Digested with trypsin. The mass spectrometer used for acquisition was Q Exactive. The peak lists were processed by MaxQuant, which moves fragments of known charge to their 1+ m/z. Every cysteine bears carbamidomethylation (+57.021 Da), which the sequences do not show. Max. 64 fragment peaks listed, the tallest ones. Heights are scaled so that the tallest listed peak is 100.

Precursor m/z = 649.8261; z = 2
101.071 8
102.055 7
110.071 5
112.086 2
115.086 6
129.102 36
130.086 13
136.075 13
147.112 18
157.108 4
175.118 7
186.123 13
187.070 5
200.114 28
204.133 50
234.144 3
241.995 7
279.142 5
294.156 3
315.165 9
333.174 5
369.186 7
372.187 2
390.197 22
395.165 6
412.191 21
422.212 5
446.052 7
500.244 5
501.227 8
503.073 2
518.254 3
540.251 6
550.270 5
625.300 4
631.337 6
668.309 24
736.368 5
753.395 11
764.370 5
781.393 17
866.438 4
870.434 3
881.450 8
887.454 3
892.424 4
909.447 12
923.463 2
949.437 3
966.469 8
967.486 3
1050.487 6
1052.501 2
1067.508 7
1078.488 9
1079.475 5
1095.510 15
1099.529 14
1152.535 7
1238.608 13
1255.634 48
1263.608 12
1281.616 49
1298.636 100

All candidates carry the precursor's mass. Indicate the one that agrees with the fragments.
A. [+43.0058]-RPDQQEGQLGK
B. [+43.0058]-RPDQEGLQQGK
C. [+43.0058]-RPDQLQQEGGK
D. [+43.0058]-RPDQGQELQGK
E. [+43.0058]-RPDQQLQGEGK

Answer: E
Compare the matched b and y ions: 12 for A, 10 for B, 14 for C, 10 for D and 18 for E.

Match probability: 90%
Peak assignments: 101.07 = imm Q | 102.06 = imm E | 112.09 = imm R-NH3 | 129.10 = y1-H2O | 130.09 = y1-NH3 | 147.11 = y1 | 186.12 = y2-H2O | 187.07 = internal-GE | 200.11 = b1 | 204.13 = y2 | 315.17 = y3-H2O | 333.17 = y3 | 372.19 = y4-H2O | 390.20 = y4 | 395.17 = b3-NH3 | 412.19 = b3 | 500.24 = y5-H2O | 501.23 = y5-NH3 | 518.25 = y5 | 540.25 = b4 | 550.27 = y10^2+ | 631.34 = y6 | 668.31 = b5 | 753.40 = a6 | 764.37 = b6-NH3 | 781.39 = b6 | 870.43 = y8-NH3 | 881.45 = a7 | 887.45 = y8 | 892.42 = b7-NH3 | 909.45 = b7 | 949.44 = b8-NH3 | 966.47 = b8 | 1078.49 = b9-NH3 | 1095.51 = b9 | 1099.53 = y10 | 1152.54 = b10 | 1298.64 = precursor